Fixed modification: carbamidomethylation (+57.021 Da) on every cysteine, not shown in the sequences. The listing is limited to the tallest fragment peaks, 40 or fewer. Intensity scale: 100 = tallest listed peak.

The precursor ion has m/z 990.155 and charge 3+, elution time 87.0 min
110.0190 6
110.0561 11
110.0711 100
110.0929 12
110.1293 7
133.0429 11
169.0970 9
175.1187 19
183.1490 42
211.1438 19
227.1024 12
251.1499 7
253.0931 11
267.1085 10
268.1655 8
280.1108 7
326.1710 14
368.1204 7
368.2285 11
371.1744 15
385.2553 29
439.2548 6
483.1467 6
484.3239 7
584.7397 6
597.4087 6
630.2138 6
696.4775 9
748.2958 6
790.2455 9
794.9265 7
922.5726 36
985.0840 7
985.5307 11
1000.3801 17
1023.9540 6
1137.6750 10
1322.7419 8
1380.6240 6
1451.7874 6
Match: PLCFDDHDPAVIHENASQPEVLVPIR
P(correct): 0.99
Formula: C131H202N36O41S; Cleavages seen: 14 of 25; Organism: Homo sapiens; Precursor neutral mass: 2967.443 Da; Residues whose order the peaks leave open: P1-L2, F4-D6, H7-D8, P9-A10, V11-I12, N15-Q18, P19-E20, P24-I25
Explained peaks:
m/z 175.1187: y1
m/z 385.2553: y3
m/z 484.3239: y4
m/z 597.4087: y5
m/z 696.4775: y6
m/z 922.5726: y8
m/z 1322.7419: y12
m/z 1451.7874: y13
m/z 794.9265: y14 2+
m/z 211.1438: b2
m/z 371.1744: b3
m/z 748.2958: b6
m/z 1000.3801: b8
m/z 584.7397: b10 2+
m/z 1380.6240: b12
m/z 1023.9540: b18 2+
m/z 368.2285: y3-NH3
m/z 183.1490: a2
m/z 169.0970: int. PA
m/z 227.1024: int. PE
m/z 251.1499: int. IH
m/z 253.0931: int. DH
m/z 267.1085: int. HE
m/z 268.1655: int. PAV
m/z 326.1710: int. PEV
m/z 368.1204: int. DDH
m/z 439.2548: int. PEVL
m/z 483.1467: int. DDHD
m/z 110.0711: imm(H)
m/z 133.0429: imm(C(cam))

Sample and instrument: Species sampled: Homo sapiens. Recorded for this sample: strain: Expi293F; material: purified recombinant PBAF complex bound to acetylated nucleosome; treatment: DSS cross-linking with ADP-BeF3. Protease: trypsin. Acquisition details: instrument Q Exactive, fragmentation HCD.